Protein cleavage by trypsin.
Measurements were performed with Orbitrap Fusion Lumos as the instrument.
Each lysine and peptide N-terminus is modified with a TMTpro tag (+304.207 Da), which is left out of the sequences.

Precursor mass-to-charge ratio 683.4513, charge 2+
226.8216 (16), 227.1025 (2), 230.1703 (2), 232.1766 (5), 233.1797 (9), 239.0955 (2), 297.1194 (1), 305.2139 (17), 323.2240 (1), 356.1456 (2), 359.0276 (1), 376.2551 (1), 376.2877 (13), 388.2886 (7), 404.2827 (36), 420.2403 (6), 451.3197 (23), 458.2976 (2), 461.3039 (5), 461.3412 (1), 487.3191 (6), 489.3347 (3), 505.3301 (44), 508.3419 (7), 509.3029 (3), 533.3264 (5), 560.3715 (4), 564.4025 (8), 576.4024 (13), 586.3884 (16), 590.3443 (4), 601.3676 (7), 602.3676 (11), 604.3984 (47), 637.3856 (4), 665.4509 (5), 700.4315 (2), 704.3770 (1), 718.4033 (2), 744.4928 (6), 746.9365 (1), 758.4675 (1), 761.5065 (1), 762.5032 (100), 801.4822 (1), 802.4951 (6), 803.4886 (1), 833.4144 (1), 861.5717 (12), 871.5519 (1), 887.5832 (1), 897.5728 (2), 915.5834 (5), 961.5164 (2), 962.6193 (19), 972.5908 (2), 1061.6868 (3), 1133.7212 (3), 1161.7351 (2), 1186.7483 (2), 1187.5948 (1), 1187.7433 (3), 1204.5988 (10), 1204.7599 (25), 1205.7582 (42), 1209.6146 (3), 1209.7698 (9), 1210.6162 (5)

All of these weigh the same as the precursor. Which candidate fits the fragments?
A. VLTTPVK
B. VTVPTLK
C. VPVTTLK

B

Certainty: 99%
Interpreted peaks: intact tag = 305.2139; a1 = 376.2877; b1 = 404.2827; y1 = 451.3197; b2-H2O = 487.3191; b2 = 505.3301; y2 = 564.4025; a3 = 576.4024; b3-H2O = 586.3884; b3 = 604.3984; y3 = 665.4509; y4-H2O = 744.4928; y4 = 762.5032; b5 = 802.4951; y5 = 861.5717; a6 = 887.5832; b6-H2O = 897.5728; b6 = 915.5834; y6 = 962.6193